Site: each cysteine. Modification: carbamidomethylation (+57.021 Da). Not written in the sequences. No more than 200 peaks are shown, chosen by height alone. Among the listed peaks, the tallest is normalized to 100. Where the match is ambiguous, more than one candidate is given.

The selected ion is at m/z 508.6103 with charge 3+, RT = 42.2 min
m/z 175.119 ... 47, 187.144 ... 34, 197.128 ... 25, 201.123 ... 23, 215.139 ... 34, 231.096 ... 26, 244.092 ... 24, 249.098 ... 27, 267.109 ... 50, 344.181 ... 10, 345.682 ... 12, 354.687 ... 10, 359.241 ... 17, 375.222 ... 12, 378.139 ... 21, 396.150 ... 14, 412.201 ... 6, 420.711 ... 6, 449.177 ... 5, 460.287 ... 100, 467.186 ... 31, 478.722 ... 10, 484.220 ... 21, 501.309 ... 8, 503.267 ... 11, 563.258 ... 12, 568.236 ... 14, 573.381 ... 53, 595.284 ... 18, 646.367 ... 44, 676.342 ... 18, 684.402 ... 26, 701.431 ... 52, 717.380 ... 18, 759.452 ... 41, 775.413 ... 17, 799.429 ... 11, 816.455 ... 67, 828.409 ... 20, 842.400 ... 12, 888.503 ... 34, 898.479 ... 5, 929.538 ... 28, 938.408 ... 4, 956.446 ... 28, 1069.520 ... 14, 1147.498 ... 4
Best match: HEEAKIDQLTLAR - 0.99
Mods: none; Elemental formula: C65H110N20O22; Calculated monoisotopic mass: 1522.8104 Da; Precursor error: -0.8 ppm; Explained intensity: 59%; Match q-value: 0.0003; Species: Salmo salar; Residues whose order the peaks leave open: H1-E2, Q8-L9, L11-A12
Peaks accounted for:
ion	m/z
y1	175.12
int(LT-CO)	187.14
int(LT-H2O)	197.13
int(LT)	215.14
int(DQ)	244.09
b2-H2O	249.10
b2	267.11
b6-H2O^2+	345.68
b6^2+	354.69
y3	359.24
b3-H2O	378.14
b3	396.15
b7^2+	412.20
b4-H2O	449.18
y4	460.29
b4	467.19
b5	595.28
y6-NH3	684.40
y6	701.43
y7-NH3	799.43
y7	816.46
y8	929.54

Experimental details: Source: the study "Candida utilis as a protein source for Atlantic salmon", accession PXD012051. The biological source of the sample is Salmo salar. Atlantic salmon were fed a fishmeal control diet or diets with soybean meal and/or Candida utilis yeast to study distal intestine responses and plasma proteome changes. Plasma from four fish per diet (fishmeal, soybean meal, soybean meal plus 200 g/kg C. utilis, fishmeal plus 200 g/kg C. utilis) was sampled after 30 days of feeding and analysed by label-free proteomics. Sample conditions: material: blood plasma. Digested with trypsin. The instrument was Q Exactive.